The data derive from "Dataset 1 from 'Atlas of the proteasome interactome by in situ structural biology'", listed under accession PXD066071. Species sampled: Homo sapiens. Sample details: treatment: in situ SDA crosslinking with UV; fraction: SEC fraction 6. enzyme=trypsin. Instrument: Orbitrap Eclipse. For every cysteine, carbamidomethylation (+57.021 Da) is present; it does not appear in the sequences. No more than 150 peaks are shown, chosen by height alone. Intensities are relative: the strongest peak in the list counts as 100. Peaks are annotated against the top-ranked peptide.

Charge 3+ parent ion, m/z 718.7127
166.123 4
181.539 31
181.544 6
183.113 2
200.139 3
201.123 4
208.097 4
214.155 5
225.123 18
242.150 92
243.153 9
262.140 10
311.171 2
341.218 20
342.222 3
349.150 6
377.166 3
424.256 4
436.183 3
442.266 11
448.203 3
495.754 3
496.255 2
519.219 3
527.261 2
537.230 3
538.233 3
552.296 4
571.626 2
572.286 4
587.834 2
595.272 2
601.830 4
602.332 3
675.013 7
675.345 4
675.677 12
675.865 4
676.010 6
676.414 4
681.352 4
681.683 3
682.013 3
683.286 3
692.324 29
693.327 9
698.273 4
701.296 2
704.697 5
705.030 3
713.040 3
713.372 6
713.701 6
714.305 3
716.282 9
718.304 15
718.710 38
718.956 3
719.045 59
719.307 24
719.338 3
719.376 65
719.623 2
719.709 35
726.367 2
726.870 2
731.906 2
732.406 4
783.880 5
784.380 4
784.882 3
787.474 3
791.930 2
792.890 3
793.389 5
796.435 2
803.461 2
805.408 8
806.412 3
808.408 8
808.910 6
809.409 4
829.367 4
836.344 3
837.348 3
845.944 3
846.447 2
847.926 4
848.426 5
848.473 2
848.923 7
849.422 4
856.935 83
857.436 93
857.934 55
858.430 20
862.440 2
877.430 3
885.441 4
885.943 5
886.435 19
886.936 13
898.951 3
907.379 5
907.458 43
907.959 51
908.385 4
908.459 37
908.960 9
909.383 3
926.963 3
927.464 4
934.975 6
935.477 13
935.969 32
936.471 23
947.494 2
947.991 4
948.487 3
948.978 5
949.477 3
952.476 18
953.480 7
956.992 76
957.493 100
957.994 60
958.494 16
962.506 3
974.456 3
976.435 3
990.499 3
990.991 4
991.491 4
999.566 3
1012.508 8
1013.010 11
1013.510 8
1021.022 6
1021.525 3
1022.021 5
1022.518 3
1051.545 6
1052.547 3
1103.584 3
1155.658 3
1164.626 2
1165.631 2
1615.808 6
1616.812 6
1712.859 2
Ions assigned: none
Peptide call: unassigned
Measured neutral mass: 2153.116 Da